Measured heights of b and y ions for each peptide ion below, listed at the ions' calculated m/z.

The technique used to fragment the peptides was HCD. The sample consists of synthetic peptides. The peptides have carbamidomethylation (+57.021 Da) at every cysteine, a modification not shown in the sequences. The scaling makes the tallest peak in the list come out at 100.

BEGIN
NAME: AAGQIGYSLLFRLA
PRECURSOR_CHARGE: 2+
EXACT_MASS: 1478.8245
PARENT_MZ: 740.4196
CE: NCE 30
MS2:
143.0815: 16 b2
200.1030: 5 b3
203.1390: 1 y2
328.1616: 40 b4
359.2401: 11 y3
441.2456: 11 b5
498.2671: 3 b6
506.3085: 17 y4
619.3926: 15 y5
639.3537: 1 b12(2+)
661.3304: 2 b7
732.4767: 10 y6
819.5087: 30 y7
982.5720: 19 y8
1039.5935: 100 y9
1152.6776: 39 y10
1337.7576: 3 y12
END

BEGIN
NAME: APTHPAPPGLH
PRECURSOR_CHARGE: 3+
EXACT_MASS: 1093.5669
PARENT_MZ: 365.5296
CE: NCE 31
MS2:
156.0768: 55 y1
169.0972: 11 b2
204.1055: 2 b4(2+)
212.1212: 1 y4(2+)
252.6319: 9 b5(2+)
260.6476: 31 y5(2+)
269.1608: 7 y2
288.1505: 4 b6(2+)
326.1823: 7 y3
344.6925: 4 y7(2+)
407.2037: 13 b4
413.2219: 8 y8(2+)
423.2350: 45 y4
463.7458: 2 y9(2+)
504.2565: 17 b5
512.2722: 4 y10(2+)
520.2878: 100 y5
575.2936: 6 b6
591.3250: 5 y6
688.3777: 23 y7
826.4206: 2 b9
END

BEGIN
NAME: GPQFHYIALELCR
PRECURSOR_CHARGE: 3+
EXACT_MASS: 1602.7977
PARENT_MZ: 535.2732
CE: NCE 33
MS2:
155.0815: 10 b2
175.1190: 20 y1
224.6205: 2 y3(2+)
283.1401: 3 b3
284.1373: 3 b5(2+)
335.1496: 21 y2
345.6838: 5 y5(2+)
365.6690: 4 b6(2+)
422.2110: 4 b7(2+)
430.2085: 2 b4
448.2337: 63 y3
457.7296: 6 b8(2+)
514.2716: 2 b9(2+)
567.2674: 15 b5
577.2762: 100 y4
587.8055: 8 y9(2+)
635.3350: 5 b11(2+)
661.3397: 5 y10(2+)
690.3604: 60 y5
725.3690: 2 y11(2+)
730.3307: 20 b6
761.3975: 73 y6
843.4148: 11 b7
874.4815: 21 y7
914.4519: 29 b8
1027.5360: 5 b9
1037.5448: 14 y8
1156.5786: 2 b10
1174.6038: 2 y9
END

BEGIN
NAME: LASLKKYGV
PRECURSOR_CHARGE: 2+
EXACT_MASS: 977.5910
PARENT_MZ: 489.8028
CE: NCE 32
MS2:
118.0863: 7 y1
175.1077: 10 y2
185.1284: 72 b2
272.1605: 20 b3
338.1711: 6 y3
354.2262: 8 y6(2+)
397.7422: 95 y7(2+)
431.2633: 6 b8(2+)
433.2607: 100 y8(2+)
466.2660: 39 y4
594.3610: 58 y5
641.4344: 3 b6
707.4450: 19 y6
804.4978: 5 b7
861.5193: 2 b8
865.5142: 26 y8
END

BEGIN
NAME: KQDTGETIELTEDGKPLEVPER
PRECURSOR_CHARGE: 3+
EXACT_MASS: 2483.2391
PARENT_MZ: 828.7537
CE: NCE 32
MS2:
175.1190: 8 y1
257.1608: 3 b2
372.1878: 4 b3
401.2143: 17 y3
420.2347: 10 y7(2+)
473.2354: 3 b4
500.2827: 16 y4
501.7405: 3 b9(2+)
512.7929: 3 y9(2+)
530.2569: 2 b5
570.3064: 2 y10(2+)
608.8064: 1 b11(2+)
629.3253: 8 y5
634.8277: 1 y11(2+)
659.2995: 5 b6
685.3515: 5 y12(2+)
741.8936: 3 y13(2+)
742.4094: 7 y6
760.3472: 6 b7
806.4149: 3 y14(2+)
823.3994: 8 b15(2+)
839.4622: 100 y7
862.9569: 2 y15(2+)
873.4312: 9 b8
913.4807: 3 y16(2+)
967.5571: 2 y8
978.0020: 1 y17(2+)
1002.4738: 13 b9
1006.5128: 3 y18(2+)
1024.5786: 9 y9
1057.0366: 4 y19(2+)
1114.5500: 7 y20(2+)
1115.5579: 12 b10
1139.6055: 9 y10
1178.5793: 4 y21(2+)
1216.6056: 3 b11
1268.6481: 7 y11
1345.6482: 2 b12
1369.6958: 8 y12
1460.6750: 3 b13
1482.7799: 3 y13
1517.6965: 2 b14
1611.8224: 3 y14
END

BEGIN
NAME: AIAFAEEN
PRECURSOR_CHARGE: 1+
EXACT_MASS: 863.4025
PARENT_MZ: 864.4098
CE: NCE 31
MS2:
133.0608: 22 y1
185.1284: 38 b2
256.1656: 100 b3
262.1034: 24 y2
391.1460: 10 y3
403.2340: 30 b4
462.1831: 11 y4
474.2711: 17 b5
603.3137: 16 b6
609.2515: 13 y5
680.2886: 4 y6
732.3563: 8 b7
END

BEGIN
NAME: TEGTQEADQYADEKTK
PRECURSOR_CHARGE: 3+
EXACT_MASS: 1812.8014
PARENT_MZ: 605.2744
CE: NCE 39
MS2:
147.1128: 33 y1
231.0975: 100 b2
248.1605: 69 y2
288.1190: 27 b3
310.6661: 2 y5(2+)
346.1847: 5 y6(2+)
376.2554: 57 y3
389.1667: 10 b4
505.2980: 69 y4
517.2253: 9 b5
620.3250: 61 y5
646.2679: 16 b6
691.3621: 94 y6
717.3050: 5 b7
792.3629: 2 y14(2+)
832.3319: 5 b8
854.4254: 57 y7
960.3905: 2 b9
982.4840: 15 y8
1097.5110: 22 y9
1168.5481: 25 y10
1297.5907: 11 y11
END

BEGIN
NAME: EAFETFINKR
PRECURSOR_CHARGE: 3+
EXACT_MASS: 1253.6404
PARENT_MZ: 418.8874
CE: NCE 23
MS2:
175.1190: 4 y1
201.0870: 4 b2
209.1321: 2 y3(2+)
265.6741: 2 y4(2+)
303.2139: 1 y2
339.2083: 18 y5(2+)
348.1554: 2 b3
389.7321: 77 y6(2+)
417.2568: 9 y3
454.2534: 85 y7(2+)
527.7877: 100 y8(2+)
530.3409: 9 y4
563.3062: 10 y9(2+)
677.4093: 5 y5
778.4570: 6 y6
907.4996: 1 y7
END

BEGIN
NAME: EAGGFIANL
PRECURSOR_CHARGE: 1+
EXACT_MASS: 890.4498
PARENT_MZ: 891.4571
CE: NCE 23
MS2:
246.1448: 8 y2
315.1299: 3 b4
317.1819: 6 y3
430.2660: 28 y4
462.1983: 54 b5
575.2824: 100 b6
577.3344: 7 y5
634.3559: 5 y6
646.3195: 91 b7
691.3774: 19 y7
760.3624: 40 b8
762.4145: 2 y8
END

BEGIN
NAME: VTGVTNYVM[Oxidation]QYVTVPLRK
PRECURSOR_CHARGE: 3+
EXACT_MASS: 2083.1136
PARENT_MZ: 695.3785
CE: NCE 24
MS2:
147.1128: 4 y1
201.1234: 38 b2
257.1790: 1 y4(2+)
258.1448: 12 b3
357.2133: 11 b4
357.2371: 1 y6(2+)
406.7713: 1 y7(2+)
458.2609: 3 b5
513.3508: 27 y4
572.3038: 1 b6
612.4191: 4 y5
625.8499: 7 y10(2+)
675.3841: 12 y11(2+)
713.4669: 21 y6
735.3672: 3 b7
756.9158: 10 y12(2+)
812.5353: 11 y7
813.9373: 16 y13(2+)
834.4356: 1 b8
864.4611: 79 y14(2+)
913.9953: 5 y15(2+)
942.5060: 100 y16(2+)
975.5986: 3 y8
993.0298: 27 y17(2+)
1103.6571: 3 y9
1109.5295: 4 b10
1250.6925: 1 y10
1272.5929: 1 b11
END

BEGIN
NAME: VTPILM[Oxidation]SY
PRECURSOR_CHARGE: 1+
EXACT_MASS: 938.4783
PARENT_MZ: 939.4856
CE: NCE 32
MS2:
201.1234: 6 b2
269.1132: 8 y2
298.1761: 9 b3
411.2602: 25 b4
416.1486: 40 y3
524.3442: 14 b5
529.2327: 33 y4
671.3796: 13 b6
739.3695: 100 y6
840.4172: 6 y7
END